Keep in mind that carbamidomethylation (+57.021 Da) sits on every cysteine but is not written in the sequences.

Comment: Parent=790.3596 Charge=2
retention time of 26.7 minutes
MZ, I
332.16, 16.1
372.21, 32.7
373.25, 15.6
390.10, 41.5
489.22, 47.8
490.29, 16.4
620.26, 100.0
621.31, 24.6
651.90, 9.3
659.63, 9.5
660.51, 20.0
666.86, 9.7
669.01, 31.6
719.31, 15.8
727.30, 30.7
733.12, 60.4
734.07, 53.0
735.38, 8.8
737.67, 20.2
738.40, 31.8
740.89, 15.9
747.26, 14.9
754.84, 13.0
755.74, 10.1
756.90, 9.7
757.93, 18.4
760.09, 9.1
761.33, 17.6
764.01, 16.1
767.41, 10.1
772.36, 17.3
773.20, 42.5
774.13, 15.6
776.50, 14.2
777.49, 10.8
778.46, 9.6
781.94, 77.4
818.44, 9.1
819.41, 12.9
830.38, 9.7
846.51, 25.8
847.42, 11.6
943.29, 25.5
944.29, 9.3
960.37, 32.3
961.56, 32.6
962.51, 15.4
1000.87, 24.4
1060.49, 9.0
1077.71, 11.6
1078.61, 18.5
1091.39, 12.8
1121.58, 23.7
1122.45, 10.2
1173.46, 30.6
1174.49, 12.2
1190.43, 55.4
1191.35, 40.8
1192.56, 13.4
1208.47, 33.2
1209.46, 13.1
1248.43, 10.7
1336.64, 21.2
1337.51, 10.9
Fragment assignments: 390.10: y3, 489.22: y4, 620.26: y5, 733.12: y6, 846.51: y7, 961.56: y8, 1121.58: y9, 1208.47: y10, 1336.64: y11, 669.01: y11^2, 372.21: b3, 960.37: b8, 1091.39: b9, 1190.43: b10, 490.29: y4 isotope, 621.31: y5 isotope, 962.51: y8 isotope, 1122.45: y9 isotope, 1191.35: b10 isotope, 1209.46: y10 isotope, 1337.51: y11 isotope
Assignment: NEQSCDIIMVQDK 99%
Modified residues: only the fixed ones | Elemental formula: C63H106N18O25S2 | Precursor error: +1.8 ppm | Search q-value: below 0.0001

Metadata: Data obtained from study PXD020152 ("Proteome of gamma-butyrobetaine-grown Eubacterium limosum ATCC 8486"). Sample from Eubacterium limosum. Conditions of this sample: strain: ATCC 8486; genome: CP019962.1; material: cells; treatment: gamma-butyrobetaine as growth substrate; dose: 50 mM; medium: defined anaerobic low salt medium. The protease here was trypsin. These spectra were measured on Orbitrap Fusion. Fragment tolerance: 0.5 m/z.